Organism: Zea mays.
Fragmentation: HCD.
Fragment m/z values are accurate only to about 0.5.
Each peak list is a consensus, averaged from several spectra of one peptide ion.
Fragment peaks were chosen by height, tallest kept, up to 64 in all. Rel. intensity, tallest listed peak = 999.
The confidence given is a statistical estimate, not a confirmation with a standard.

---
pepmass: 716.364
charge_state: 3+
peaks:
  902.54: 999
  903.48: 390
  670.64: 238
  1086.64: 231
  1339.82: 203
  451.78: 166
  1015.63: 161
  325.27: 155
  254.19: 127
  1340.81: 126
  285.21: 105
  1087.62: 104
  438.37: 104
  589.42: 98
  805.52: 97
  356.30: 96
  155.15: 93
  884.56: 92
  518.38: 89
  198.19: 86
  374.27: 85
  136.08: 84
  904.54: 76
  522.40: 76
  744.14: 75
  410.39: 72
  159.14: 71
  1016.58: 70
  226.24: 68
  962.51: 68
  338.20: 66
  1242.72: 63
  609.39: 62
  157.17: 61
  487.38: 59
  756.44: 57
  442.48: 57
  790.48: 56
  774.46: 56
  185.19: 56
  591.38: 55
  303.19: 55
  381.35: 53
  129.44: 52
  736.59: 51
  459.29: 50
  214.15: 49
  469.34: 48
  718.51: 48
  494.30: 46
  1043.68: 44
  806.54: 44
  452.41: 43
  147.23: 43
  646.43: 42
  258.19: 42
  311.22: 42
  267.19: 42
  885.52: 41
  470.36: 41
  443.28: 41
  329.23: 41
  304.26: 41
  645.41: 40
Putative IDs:
* ASGSAISSFPGVALPSEAHSFK	99%
Modifications: none
Calculated mass: 2146.0695 Da
Bond coverage: 17 of 21
Order taken from the database: A1-S2, G3-S4, S20-F21
Identified fragments:
147.23: y1
381.35: y3
518.38: y4
589.42: y5
718.51: y6
805.52: y7
902.54: y8
451.78: y8(2+)
1015.63: y9
1086.64: y10
1242.72: y12
1339.82: y13
670.64: y13(2+)
744.14: y14(2+)
159.14: b2
303.19: b4
374.27: b5
487.38: b6
962.51: b11
198.19: b3-18
285.21: b4-18
356.30: b5-18
469.34: b6-18
790.48: b9-18
1043.68: b12-18
522.40: b12-18(2+)
903.48: y8 isotope
1016.58: y9 isotope
1087.62: y10 isotope
1340.81: y13 isotope